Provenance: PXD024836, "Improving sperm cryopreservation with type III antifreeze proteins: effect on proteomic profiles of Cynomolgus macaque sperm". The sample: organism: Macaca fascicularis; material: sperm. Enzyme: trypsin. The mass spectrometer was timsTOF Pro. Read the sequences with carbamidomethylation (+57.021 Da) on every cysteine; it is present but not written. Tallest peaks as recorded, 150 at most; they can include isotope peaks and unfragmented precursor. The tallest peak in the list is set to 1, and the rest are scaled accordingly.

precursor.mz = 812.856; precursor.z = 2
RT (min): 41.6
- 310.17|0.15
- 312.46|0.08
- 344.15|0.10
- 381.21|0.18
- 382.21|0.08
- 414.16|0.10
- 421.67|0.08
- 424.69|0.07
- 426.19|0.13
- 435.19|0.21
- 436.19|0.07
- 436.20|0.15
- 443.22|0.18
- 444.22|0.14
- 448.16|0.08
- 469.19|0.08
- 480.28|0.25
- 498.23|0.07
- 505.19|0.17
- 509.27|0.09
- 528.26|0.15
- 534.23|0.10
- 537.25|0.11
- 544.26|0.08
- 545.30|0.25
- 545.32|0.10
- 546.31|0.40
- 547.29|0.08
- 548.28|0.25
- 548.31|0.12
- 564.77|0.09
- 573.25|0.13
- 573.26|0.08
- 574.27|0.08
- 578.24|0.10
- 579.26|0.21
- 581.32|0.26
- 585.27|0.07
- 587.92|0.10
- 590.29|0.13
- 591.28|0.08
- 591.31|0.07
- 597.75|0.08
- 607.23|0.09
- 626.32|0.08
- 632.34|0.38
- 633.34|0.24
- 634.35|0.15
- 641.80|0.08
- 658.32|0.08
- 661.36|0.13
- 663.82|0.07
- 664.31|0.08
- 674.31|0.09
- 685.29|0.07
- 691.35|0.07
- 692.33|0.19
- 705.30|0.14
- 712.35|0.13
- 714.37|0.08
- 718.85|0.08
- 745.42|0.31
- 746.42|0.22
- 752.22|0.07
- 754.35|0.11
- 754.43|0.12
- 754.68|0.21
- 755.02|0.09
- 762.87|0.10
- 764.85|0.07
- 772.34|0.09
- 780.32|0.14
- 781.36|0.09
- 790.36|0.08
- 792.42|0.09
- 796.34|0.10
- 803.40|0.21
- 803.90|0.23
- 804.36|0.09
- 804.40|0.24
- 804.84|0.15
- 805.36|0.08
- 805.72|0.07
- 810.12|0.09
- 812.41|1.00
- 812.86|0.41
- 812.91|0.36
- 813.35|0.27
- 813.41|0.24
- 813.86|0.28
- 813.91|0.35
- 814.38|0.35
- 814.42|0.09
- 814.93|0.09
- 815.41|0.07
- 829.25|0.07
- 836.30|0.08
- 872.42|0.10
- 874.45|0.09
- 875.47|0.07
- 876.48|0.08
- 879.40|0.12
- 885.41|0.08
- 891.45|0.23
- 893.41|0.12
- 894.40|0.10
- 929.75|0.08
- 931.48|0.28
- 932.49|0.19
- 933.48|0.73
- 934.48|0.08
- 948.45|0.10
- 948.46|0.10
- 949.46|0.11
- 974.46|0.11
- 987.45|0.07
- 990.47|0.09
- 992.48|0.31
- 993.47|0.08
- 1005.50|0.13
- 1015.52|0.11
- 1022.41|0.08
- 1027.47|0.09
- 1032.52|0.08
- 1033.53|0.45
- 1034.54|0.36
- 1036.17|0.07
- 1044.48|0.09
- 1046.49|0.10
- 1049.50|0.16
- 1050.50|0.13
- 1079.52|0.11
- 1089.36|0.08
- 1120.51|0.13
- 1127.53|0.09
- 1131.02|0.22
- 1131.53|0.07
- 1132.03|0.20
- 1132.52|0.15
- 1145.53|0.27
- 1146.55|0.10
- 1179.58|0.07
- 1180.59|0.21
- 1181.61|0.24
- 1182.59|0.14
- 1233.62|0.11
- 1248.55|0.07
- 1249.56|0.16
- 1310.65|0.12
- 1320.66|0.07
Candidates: {"M[+15.9949]DLEDNTELIEMR": "90%"}
Share of listed intensity explained: 9% | Bonds covered: 7 of 12 | Observed mass: 1623.697 Da
Ions assigned: 435.19 y3; 548.28 y4; 661.36 y5; 891.45 y7; 1005.50 y8; 1120.51 y9; 1249.56 y10; 505.19 b4; 804.36 precursor-NH3(2+); 812.86 precursor(2+)
Probable co-eluting peptide: VTNGAFTGEISPGMIK [z=2] - 443.22 b5; 545.30 y5; 590.29 b6; 632.34 y6; 745.42 y7; 931.48 y9; 1032.52 y10